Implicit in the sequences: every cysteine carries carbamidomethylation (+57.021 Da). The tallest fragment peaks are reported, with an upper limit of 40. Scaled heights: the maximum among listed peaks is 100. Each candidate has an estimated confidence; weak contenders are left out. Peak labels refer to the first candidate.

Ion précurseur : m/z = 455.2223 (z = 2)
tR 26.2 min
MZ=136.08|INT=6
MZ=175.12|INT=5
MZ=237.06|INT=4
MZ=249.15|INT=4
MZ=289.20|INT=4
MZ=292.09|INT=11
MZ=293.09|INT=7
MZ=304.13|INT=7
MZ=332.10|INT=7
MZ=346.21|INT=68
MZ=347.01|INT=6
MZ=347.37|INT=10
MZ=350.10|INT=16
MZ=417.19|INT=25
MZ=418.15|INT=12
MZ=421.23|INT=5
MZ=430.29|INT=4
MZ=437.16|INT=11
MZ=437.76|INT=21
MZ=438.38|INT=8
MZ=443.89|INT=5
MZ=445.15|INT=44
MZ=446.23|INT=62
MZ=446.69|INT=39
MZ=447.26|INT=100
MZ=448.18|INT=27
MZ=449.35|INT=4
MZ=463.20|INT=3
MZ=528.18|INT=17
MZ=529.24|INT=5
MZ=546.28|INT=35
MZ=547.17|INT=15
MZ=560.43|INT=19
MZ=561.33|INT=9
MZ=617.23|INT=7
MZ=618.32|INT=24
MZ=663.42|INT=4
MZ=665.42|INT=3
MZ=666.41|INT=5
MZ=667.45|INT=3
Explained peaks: 175.12 (y1 +R) | 289.20 (y2 +N) | 346.21 (y3 +G) | 447.26 (y4 +T) | 560.43 (y5 +I) | 350.10 (b3 +EGY) | 463.20 (b4 +I) | 430.29 (y4-NH3) | 332.10 (b3-H2O) | 445.15 (b4-H2O) | 546.28 (b5-H2O) | 446.23 (parent-H2O++) | 136.08 (Y immonium) | 448.18 (y4 13C) | 547.17 (b5-H2O 13C) | 561.33 (y5 13C)
Peptide candidates:
* EGYITGNR (high, 98%)
Calculated mass: 908.4352 Da
Matched intensity: 63%
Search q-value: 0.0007
Protein match: Rho-GAP domain-containing protein (AB1Y20_021421, A0AB34JM14)
Residues: 510-517
Organism: Prymnesium parvum
Observed mass: 908.430 Da
Order not fixed by the main ion series: E1-Y3

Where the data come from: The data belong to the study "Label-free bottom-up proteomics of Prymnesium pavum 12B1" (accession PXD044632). Species of origin: Prymnesium parvum. The sample: strain: 12B1; material: lyophilized cell pellet; extract: tryptic peptides (urea/SDS lysate). The digestion used trypsin. Instrument = Orbitrap Fusion; fragmentation = CID. Fragments were measured at unit resolution, so match them within 0.5 m/z.